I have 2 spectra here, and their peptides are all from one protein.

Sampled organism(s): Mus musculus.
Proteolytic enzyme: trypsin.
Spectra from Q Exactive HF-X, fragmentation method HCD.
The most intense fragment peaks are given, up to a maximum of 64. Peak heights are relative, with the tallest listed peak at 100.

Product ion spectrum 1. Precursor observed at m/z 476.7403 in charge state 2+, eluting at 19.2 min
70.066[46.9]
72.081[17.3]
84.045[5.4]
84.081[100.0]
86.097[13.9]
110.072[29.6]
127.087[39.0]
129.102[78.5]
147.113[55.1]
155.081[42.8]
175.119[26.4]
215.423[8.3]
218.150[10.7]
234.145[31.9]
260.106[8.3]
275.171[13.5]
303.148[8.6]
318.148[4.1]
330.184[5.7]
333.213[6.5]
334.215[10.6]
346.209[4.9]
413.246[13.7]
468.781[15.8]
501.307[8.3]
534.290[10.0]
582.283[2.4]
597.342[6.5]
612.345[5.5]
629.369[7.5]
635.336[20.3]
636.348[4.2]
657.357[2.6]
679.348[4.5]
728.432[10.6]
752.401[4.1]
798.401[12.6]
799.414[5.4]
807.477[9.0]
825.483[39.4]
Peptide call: GPYTSGTAAK [0.99]
Peak labels: y1 (147.113); y2 (218.150); y6 (534.290); y7 (635.336); y8 (798.401); b2 (155.081); b3 (318.148); y1-H2O (129.102); a2 (127.087); immonium P (70.066); immonium K-NH3 (84.081)
Likely interfering peptide: KPVQSGPLK, charge 2, m/z 477.29; its peaks: y5 (501.307); y7 (728.432); b8 (807.477); y8 (825.483)

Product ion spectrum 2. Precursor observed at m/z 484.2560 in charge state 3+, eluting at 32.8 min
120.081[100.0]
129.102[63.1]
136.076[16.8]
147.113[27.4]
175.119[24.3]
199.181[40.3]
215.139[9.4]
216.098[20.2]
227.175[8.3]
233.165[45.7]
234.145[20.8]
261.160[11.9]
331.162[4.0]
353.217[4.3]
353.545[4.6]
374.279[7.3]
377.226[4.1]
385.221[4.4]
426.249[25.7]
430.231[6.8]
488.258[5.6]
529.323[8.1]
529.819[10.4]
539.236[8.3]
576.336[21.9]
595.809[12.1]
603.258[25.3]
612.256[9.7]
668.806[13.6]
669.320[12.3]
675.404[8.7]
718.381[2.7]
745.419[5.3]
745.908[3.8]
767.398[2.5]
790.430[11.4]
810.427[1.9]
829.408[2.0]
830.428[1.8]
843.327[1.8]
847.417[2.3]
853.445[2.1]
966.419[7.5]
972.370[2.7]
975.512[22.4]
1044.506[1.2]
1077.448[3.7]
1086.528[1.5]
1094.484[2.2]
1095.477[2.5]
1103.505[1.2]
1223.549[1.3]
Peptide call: LFSQGQDVSDKVK [0.99]
Peak labels: y1 (147.113); y3 (374.279); y5 (576.336); y6 (675.404); y7 (790.430); y9 (975.512); y9++ (488.258); y11++ (595.809); b2 (261.160); y1-H2O (129.102); a2 (233.165); internal SQ (216.098); internal SDK (331.162); internal VSDK (430.231); immonium F (120.081)

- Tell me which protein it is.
  Afadin (Afdn, Q9QZQ1).